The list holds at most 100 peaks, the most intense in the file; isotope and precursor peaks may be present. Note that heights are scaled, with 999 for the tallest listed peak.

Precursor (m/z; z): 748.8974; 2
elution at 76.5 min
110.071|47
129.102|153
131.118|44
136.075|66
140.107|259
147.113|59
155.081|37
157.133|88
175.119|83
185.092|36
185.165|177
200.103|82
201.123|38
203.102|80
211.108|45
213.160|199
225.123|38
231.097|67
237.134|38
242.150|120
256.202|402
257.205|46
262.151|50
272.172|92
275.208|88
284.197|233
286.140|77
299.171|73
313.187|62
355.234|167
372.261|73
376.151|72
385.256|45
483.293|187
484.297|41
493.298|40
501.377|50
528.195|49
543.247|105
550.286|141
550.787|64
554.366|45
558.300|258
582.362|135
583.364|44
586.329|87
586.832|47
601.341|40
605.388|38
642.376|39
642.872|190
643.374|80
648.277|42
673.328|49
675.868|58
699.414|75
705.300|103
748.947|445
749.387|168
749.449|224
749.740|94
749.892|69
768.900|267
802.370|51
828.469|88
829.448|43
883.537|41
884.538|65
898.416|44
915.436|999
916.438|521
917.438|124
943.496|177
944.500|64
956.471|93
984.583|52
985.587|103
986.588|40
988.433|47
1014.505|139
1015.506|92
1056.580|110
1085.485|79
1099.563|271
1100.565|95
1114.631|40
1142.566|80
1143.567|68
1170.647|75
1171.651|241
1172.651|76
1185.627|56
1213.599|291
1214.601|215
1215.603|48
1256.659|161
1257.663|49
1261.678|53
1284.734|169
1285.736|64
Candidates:
1. K(+56.03)VAQVPLGPEC(+57.02)SR - high
PTMs: propionylation on K1 and carbamidomethylation on C11
Chemical formula: C64H109N19O20S
Monoisotopic mass: 1495.7817 Da
Mass error: -1.0 ppm
Bonds covered: 8 of 12
Protein match: Glypican-1 (GPC1, P35052)
Species: Homo sapiens
Measured neutral mass: 1495.780 Da
Stretches of unproven order: K1-V2, P6-L7, P9-C11
Explained peaks:
157.133 a1
175.119 y1
256.202 a2
257.205 a2 iso1
262.151 y2
284.197 b2
299.171 VAQ internal
355.234 b3
483.293 b4
484.297 b4 iso1
554.366 a5
582.362 b5
583.364 b5 iso1
648.277 y5
705.300 y6
898.416 y8-NH3
915.436 y8
916.438 y8 iso1
917.438 y8 iso2
1014.505 y9
1015.506 y9 iso1
1142.566 y10
1143.567 y10 iso1
1213.599 y11
1214.601 y11 iso1
1215.603 y11 iso2

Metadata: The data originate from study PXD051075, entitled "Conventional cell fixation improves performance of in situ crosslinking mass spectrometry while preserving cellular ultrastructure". Species in the dataset: Escherichia coli and Homo sapiens. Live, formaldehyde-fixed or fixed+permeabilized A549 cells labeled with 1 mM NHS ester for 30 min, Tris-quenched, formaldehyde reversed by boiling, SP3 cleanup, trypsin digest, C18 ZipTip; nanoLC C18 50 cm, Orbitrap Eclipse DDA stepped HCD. Protein cleavage by trypsin. MS2 spectra: HCD, acquired on Orbitrap Eclipse.